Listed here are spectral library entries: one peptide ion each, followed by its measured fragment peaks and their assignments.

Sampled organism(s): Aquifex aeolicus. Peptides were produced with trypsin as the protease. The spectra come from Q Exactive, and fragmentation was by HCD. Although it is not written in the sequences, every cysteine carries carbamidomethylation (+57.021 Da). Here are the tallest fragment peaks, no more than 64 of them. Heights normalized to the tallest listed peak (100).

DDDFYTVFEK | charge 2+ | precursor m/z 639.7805
[173.128, 6] internal TV-CO
[175.086, 7]
[175.119, 21]
[177.102, 12]
[185.056, 49]
[185.165, 8]
[187.107, 8]
[197.128, 6]
[199.180, 8]
[200.139, 7]
[201.124, 21] internal TV
[203.066, 44] a2
[211.143, 6]
[213.160, 6]
[215.102, 8]
[215.139, 8]
[228.134, 7]
[229.118, 12]
[231.061, 71] b2
[233.164, 16]
[234.124, 6]
[235.107, 21]
[235.143, 8]
[243.133, 6]
[247.108, 8] internal YT-H2O
[249.122, 7] internal FE-CO
[258.145, 20] y2-H2O
[262.119, 9]
[263.139, 7]
[265.119, 8] internal YT
[274.103, 15]
[276.155, 20] y2
[277.118, 11] internal FE
[283.142, 21] internal FY-CO
[311.139, 8] internal FY
[319.140, 6]
[322.188, 7]
[328.078, 10] b3-H2O
[346.088, 100] b3
[346.176, 12]
[423.224, 56] y3
[447.152, 8]
[465.165, 9]
[509.207, 7]
[522.294, 23] y4
[527.213, 7] internal DFYT
[586.336, 6]
[623.339, 60] y5
[651.311, 24]
[685.399, 9]
[728.338, 6]
[768.390, 6] y6-H2O
[786.402, 85] y6
[798.483, 12]
[830.468, 6]
[851.426, 6]
[889.454, 6]
[933.474, 24] y7
[943.561, 6]
[1004.469, 6]
[1016.456, 14]
[1048.499, 28] y8
[1049.517, 15]
[1172.617, 6]
Confidence: high

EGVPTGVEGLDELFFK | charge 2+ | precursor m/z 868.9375
[159.076, 4] a2
[159.091, 4]
[169.061, 13] b2-H2O
[171.113, 28] internal GL
[181.097, 6] internal PT-H2O
[187.071, 44] b2
[187.144, 3]
[197.128, 4] internal VP
[199.108, 30] internal PT
[215.139, 4]
[238.118, 10] internal PTG-H2O
[240.134, 14]
[244.093, 9]
[256.129, 17] internal PTG
[258.144, 9] a3
[263.139, 6]
[268.129, 6] b3-H2O
[272.161, 4]
[286.139, 15] b3
[294.181, 23] y2
[327.203, 28]
[355.198, 25] internal GVPT
[359.120, 4]
[415.184, 4] internal EGLD
[438.236, 3]
[441.250, 17] y3
[448.221, 4]
[456.246, 4] a5
[466.230, 6] b5-H2O
[484.241, 20] b5
[505.239, 7]
[523.252, 4] b6-H2O
[541.261, 7] b6
[554.334, 12] y4
[590.294, 5] y10-NH3^2
[612.336, 4] a7
[640.328, 4] b7
[654.347, 5]
[683.376, 15] y5
[717.372, 8] y13-H2O^2
[717.870, 10] y13-H2O^2+i
[721.345, 4]
[726.374, 100] y13^2
[769.371, 10] b8
[776.413, 4]
[798.402, 15] y6
[834.416, 4]
[898.414, 7]
[911.492, 6] y7
[949.448, 7]
[968.508, 47] y8
[1011.498, 9]
[1079.541, 8] y9-H2O
[1097.550, 62] y9
[1105.537, 14]
[1158.564, 8]
[1175.575, 5]
[1196.621, 13] y10
[1253.641, 55] y11
[1291.613, 4]
[1354.689, 32] y12
[1364.674, 7]
[1433.712, 5]
[1451.741, 51] y13
Confidence: high

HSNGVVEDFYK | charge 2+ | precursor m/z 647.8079
[158.092, 14]
[175.119, 26]
[183.111, 16]
[185.164, 18]
[197.103, 16] a2
[201.122, 22]
[213.160, 17]
[215.137, 17]
[218.149, 15]
[225.098, 97] b2
[253.093, 19]
[305.304, 16]
[307.142, 21]
[310.176, 47] y2
[321.129, 19] b3-H2O
[322.186, 24]
[326.242, 16]
[344.145, 16] internal VED
[347.102, 24]
[441.719, 21] y7-NH3^2
[457.243, 41] y3
[469.230, 15]
[495.231, 22] b5
[500.656, 18]
[518.780, 16]
[533.760, 32]
[583.337, 100]
[594.301, 19] b6
[638.804, 78] prec-H2O^2
[721.771, 15]
[745.374, 28]
[800.377, 20] y6
[838.370, 64] b8
[850.468, 16]
[862.464, 16]
[956.470, 30] y8
[967.430, 20] b9-H2O
[985.440, 23] b9
[1050.541, 18]
[1070.524, 58] y9
[1120.487, 15]
[1157.546, 64] y10
Confidence: high

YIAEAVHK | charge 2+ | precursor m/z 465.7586
[156.077, 4]
[157.134, 18] internal IA-CO
[171.112, 2] internal AV
[173.092, 3] internal AE-CO
[175.119, 9]
[185.128, 5] internal IA
[195.078, 3]
[201.087, 5] internal AE
[212.103, 5]
[213.087, 3]
[213.160, 3]
[215.140, 4]
[218.150, 4]
[226.154, 3]
[237.135, 2] internal VH
[240.098, 26]
[244.166, 14]
[249.160, 100] a2
[256.343, 2]
[258.108, 6]
[266.161, 15] y2-H2O
[272.125, 7] internal AEA
[277.155, 16] b2
[284.172, 33] y2
[294.146, 3]
[308.171, 3] internal AVH
[308.662, 3]
[311.171, 4]
[332.194, 14]
[339.167, 8]
[357.176, 3]
[359.194, 4]
[362.031, 3]
[383.241, 4] y3
[384.223, 2] y7^2
[409.169, 6]
[426.199, 3]
[433.220, 7]
[437.212, 3] internal EAVH
[443.227, 5]
[454.278, 9] y4
[456.745, 3]
[461.234, 15]
[480.257, 7]
[501.155, 5]
[508.254, 13]
[526.266, 3]
[541.244, 4]
[542.301, 4]
[554.284, 3]
[572.293, 6]
[574.319, 30]
[583.322, 11] y5
[596.263, 8]
[605.264, 18]
[615.310, 4]
[636.352, 6] y6-H2O
[654.359, 94] y6
[673.387, 23]
[767.442, 11] y7
[784.389, 5]
[792.367, 5]
[940.989, 3]
[948.340, 4]
Confidence: fairly high

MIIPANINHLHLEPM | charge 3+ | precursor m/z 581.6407
[150.058, 8] y1
[159.113, 2]
[169.097, 5] internal PA
[172.115, 27]
[175.119, 2]
[183.149, 3]
[185.164, 2]
[187.107, 3]
[197.129, 3]
[199.180, 5]
[209.092, 3]
[215.139, 2]
[217.137, 90] a2
[219.133, 2]
[244.166, 2]
[245.132, 50] b2
[247.111, 100] y2
[249.107, 3]
[251.150, 4] internal HL
[283.140, 8] internal PAN
[358.142, 3] y3-H2O
[358.215, 3] b3
[368.228, 4]
[380.194, 3] internal HLE
[396.222, 3] internal IPAN
[435.241, 4]
[449.238, 14]
[491.785, 4]
[505.780, 13]
[556.304, 3]
[562.311, 2]
[570.302, 21]
[574.296, 4]
[618.830, 5] b11-H2O^2
[626.296, 3] y5
[626.843, 8]
[630.330, 2]
[647.320, 5]
[675.370, 2]
[684.353, 3] y12-H2O^2
[684.848, 3]
[693.352, 11] y12^2
[744.374, 5]
[749.893, 2] y13^2
[760.411, 12]
[862.453, 3]
[869.471, 3]
[873.498, 4]
[897.470, 11]
[898.462, 6]
[971.509, 3]
[982.555, 4]
[990.486, 3] y8
[993.521, 2]
[1010.557, 11]
[1011.549, 6]
[1042.543, 5]
[1111.606, 3]
[1122.580, 4]
[1123.620, 4]
[1139.593, 34]
[1217.608, 2] y10
[1252.682, 8]
[1288.645, 3] y11
Confidence: high